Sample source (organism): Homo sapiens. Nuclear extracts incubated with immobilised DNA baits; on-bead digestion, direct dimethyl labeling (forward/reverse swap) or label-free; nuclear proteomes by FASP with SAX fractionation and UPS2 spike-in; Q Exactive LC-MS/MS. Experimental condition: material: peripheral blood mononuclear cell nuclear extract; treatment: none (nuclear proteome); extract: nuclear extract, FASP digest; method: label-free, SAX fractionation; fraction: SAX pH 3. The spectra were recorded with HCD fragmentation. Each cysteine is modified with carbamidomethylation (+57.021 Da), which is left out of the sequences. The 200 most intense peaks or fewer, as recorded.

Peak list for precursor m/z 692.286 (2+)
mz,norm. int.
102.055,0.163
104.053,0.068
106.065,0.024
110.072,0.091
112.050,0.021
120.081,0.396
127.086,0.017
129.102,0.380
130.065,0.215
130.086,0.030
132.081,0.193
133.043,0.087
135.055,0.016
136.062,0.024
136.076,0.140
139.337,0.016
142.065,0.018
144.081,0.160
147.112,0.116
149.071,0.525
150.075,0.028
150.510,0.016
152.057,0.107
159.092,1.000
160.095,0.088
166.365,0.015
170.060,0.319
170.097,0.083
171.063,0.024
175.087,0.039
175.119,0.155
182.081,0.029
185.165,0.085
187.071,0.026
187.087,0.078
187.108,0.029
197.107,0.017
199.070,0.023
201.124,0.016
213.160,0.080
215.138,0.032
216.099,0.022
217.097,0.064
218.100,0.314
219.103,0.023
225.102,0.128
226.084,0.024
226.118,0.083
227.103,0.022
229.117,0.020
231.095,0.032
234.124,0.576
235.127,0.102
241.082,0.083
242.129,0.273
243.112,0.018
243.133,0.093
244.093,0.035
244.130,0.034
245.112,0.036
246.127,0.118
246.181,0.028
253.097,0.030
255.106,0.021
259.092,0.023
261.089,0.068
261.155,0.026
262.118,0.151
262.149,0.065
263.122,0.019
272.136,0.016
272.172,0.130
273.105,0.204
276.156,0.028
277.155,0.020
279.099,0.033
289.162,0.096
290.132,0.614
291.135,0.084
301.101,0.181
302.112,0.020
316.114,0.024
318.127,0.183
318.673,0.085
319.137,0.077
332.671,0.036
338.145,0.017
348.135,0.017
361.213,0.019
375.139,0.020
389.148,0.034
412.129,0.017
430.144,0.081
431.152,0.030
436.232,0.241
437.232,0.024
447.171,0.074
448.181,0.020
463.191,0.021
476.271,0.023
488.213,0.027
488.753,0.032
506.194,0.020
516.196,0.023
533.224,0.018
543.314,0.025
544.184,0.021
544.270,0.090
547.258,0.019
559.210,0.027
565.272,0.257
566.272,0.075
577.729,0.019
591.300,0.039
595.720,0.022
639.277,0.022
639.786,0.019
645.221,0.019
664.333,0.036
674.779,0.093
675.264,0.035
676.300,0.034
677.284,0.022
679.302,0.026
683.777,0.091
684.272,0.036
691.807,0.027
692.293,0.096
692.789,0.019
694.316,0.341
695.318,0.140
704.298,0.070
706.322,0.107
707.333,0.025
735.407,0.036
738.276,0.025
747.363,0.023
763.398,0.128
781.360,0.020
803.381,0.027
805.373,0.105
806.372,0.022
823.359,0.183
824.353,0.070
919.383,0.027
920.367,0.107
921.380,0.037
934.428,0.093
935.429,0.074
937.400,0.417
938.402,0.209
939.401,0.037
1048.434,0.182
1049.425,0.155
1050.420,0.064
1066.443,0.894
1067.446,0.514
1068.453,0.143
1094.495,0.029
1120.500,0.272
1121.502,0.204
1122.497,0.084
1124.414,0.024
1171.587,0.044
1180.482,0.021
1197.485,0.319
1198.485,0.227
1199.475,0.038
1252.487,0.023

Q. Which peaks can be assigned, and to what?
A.
| m/z | ion |
|---|---|
| 175.119 | y1 |
| 289.162 | y2 |
| 436.232 | y3 |
| 565.272 | y4 |
| 694.316 | y5 |
| 823.359 | y6 |
| 937.400 | y7 |
| 1066.443 | y8 |
| 1197.485 | y9 |
| 318.127 | b2 |
| 447.171 | b3 |
| 272.136 | y2-17 |
| 547.258 | y4-18 |
| 676.300 | y5-18 |
| 677.284 | y5-17 |
| 919.383 | y7-18 |
| 920.367 | y7-17 |
| 1048.434 | y8-18 |
| 544.184 | b4-17 |
| 290.132 | a2 |
| 683.777 | prec-17(2+) |
| 216.099 | EN-28 internal |
| 226.084 | EN-18 internal |
| 234.124 | FN-28 internal |
| 241.082 | EE-18 internal |
| 244.093 | EN internal |
| 259.092 | EE internal |
| 261.089 | ME internal |
| 262.118 | FN internal |
| 102.055 | immonium E |
| 104.053 | immonium M |
| 120.081 | immonium F |
| 159.092 | immonium W |
| 160.095 | immonium W M+1 |
| 235.127 | FN-28 internal M+1 |
| 263.122 | FN internal M+1 |
| 291.135 | a2 M+1 |
| 437.232 | y3 M+1 |
| 566.272 | y4 M+1 |
| 695.318 | y5 M+1 |
| 938.402 | y7 M+1 |
| 939.401 | y7 M+2 |
| 1067.446 | y8 M+1 |
| 1068.453 | y8 M+2 |
| 1198.485 | y9 M+1 |

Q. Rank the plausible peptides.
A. WMENEEEFNR
Match confidence: confident, 99%
Not ruled out: n/a

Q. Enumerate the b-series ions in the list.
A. b2 and b3.